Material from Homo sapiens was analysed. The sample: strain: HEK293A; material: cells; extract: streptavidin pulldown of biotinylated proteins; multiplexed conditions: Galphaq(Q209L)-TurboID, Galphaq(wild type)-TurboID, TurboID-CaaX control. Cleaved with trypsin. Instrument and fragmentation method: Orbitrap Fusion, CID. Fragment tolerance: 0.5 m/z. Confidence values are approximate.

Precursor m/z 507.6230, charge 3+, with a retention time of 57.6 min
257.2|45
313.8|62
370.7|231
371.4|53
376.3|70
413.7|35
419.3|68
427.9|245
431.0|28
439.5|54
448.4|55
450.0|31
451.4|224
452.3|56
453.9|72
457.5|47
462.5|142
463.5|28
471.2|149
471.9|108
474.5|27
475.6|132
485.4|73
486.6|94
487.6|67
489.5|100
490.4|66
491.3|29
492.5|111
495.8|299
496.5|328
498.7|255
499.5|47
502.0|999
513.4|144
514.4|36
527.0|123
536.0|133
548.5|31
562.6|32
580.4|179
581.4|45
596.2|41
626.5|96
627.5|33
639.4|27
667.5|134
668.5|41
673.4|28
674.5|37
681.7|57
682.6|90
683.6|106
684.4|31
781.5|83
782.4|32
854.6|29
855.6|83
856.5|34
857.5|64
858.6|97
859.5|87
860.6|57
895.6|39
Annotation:
m/z 451.4: y1 +K[TMTpro]
m/z 580.4: y2 +E
m/z 667.5: y3 +S
m/z 781.5: y4 +N
m/z 895.6: y5 +N
m/z 448.4: y5^2
m/z 376.3: b1 +[TMTpro]-A
m/z 513.4: b2 +H
m/z 626.5: b3 +I
m/z 370.7: b4^2 +N
m/z 854.6: b5 +N
m/z 427.9: b5^2
m/z 471.2: b6^2 +S
m/z 536.0: b7^2 +E
m/z 462.5: b6-H2O^2
m/z 527.0: b7-H2O^2
m/z 485.4: a2
m/z 502.0: precursor-H2O^3
m/z 452.3: y1 M+1
m/z 514.4: b2 M+1
m/z 581.4: y2 M+1
m/z 627.5: b3 M+1
m/z 668.5: y3 M+1
m/z 782.4: y4 M+1
Ranked matches:
* [TMTpro]-AHINNSEK[TMTpro] (99%)
Modified residues: a TMTpro tag on the N-terminus and a TMTpro tag on K8; Chemical formula: C53[13C]14H111N15[15N]4O20; Theoretical neutral mass: 1519.8604 Da; Precursor error: -8.7 ppm; Backbone bonds with an ion: 7 of 7; Observed mass: 1519.847 Da